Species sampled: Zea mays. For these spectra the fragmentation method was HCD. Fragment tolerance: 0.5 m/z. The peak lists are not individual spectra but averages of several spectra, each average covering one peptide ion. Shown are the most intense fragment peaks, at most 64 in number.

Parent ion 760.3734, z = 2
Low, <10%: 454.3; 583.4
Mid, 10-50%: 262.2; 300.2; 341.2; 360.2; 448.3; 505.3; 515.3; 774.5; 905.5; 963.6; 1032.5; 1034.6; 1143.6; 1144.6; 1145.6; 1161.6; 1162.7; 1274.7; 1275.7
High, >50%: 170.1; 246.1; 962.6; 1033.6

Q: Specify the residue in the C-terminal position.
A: Lysine [K].

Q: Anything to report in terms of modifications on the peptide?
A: No modifications to list.

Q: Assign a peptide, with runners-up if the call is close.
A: NMLQAGMIVGGWDK
Match confidence: 99%
Also possible: none

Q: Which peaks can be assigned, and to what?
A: y2 = 262.2, y3 = 448.3, y4 = 505.3, y7 = 774.5, y8 = 905.5, y9 = 962.6, y10 = 1033.6, y11 = 1161.6, y12 = 1274.7, b2 = 246.1, y11-H2O = 1143.6, y11-NH3 = 1144.6, b3-H2O = 341.2, y9 isotope = 963.6, y10 isotope = 1034.6, y11-NH3 isotope = 1145.6, y11 isotope = 1162.7, y12 isotope = 1275.7

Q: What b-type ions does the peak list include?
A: b2.

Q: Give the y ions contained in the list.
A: y2, y3, y4, y7, y8, y9, y10, y11 and y12.